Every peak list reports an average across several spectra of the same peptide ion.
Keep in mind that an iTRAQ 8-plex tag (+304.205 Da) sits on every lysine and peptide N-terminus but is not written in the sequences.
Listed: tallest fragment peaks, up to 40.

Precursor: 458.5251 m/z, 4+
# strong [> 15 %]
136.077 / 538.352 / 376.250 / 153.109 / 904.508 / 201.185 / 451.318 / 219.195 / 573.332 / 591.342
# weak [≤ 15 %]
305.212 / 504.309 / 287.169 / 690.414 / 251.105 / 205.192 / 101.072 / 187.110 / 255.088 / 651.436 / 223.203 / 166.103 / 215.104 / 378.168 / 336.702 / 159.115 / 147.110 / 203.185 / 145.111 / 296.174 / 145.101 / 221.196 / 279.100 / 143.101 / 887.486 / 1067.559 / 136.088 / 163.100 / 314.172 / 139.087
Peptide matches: {"AQSVVDYLISK": "high"}
Chemical formula: C69[13C]14H139N19[15N]2O24 | Theoretical neutral mass: 1830.0712 Da | Matched intensity: 69% | Backbone bonds with an ion: 9 of 10 | From protein: Outer membrane protein A (ompA, P0A910) | Species: Escherichia coli | Order taken from the database: V5-D6
Fragment matches: 101.072 = imm Q, 136.077 = imm Y, 159.115 = internal-SV-28, 187.110 = internal-SV, 215.104 = internal-VD, 251.105 = internal-DY-28, 279.100 = internal-DY, 305.212 = whole tag, 314.172 = internal-VVD, 376.250 = b1, 378.168 = internal-VDY, 451.318 = y1, 504.309 = b2, 538.352 = y2, 573.332 = b3-18, 591.342 = b3, 651.436 = y3, 690.414 = b4, 887.486 = b6-17, 904.508 = b6, 1067.559 = b7

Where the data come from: The sample comes from Escherichia coli. Peptides were fragmented with HCD.